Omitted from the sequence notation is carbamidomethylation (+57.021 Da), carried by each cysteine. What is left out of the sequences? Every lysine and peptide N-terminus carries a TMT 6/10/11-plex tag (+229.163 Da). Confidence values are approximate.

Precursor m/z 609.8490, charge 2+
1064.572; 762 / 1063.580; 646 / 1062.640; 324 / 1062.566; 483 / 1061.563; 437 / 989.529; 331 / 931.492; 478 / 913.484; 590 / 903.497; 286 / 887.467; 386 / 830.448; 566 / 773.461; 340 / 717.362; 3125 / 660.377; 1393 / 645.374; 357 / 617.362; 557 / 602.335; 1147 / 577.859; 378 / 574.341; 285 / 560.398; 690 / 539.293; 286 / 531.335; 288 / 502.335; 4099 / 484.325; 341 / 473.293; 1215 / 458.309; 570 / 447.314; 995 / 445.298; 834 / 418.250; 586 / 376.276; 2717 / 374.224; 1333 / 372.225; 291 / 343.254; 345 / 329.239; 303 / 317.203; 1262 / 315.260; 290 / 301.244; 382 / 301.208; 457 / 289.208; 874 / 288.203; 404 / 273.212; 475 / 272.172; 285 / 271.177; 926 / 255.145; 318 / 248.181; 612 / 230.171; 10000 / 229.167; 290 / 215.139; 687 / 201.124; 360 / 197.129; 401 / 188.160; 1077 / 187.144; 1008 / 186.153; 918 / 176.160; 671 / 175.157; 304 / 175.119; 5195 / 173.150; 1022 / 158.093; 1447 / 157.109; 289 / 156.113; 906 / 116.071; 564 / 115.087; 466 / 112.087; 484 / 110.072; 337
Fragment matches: 112.087 is imm. R-NH3; 157.109 is y1-H2O; 158.093 is y1-NH3; 175.119 is y1; 187.144 is int LT-CO; 197.129 is int LT-H2O; 215.139 is int LT; 230.171 is cleaved tag; 271.177 is y2-NH3; 288.203 is y2; 289.208 is a1; 317.203 is b1; 372.225 is y3-NH3; 374.224 is b2; 445.298 is a3; 473.293 is b3; 484.325 is y4-H2O; 502.335 is y4; 574.341 is a4; 602.335 is b4; 617.362 is y5; 717.362 is b5; 830.448 is b6; 903.497 is a7; 913.484 is b7-H2O; 931.492 is b7
Best candidate: SGVEDLTLR (prob. 99%)
Chemical formula: C49[13C]4H92N13[15N]O18
Mass error: +1.3 ppm
Bond coverage: 8 of 8
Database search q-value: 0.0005
Neutral mass: 1217.683 Da
Stretches of unproven order: none

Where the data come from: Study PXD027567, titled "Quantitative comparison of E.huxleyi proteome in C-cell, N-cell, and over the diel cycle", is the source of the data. Species sampled: Emiliania huxleyi. Quantitative TMT proteomics of whole-cell Emiliania huxleyi proteome over a 24 hour light/dark cycle, and comparing calcifying C-cells with non-calcifying N-cells. The design samples time points across the diel cycle. The protein sample was treated with trypsin for digestion. Recorded with HCD fragmentation (instrument: Q Exactive HF).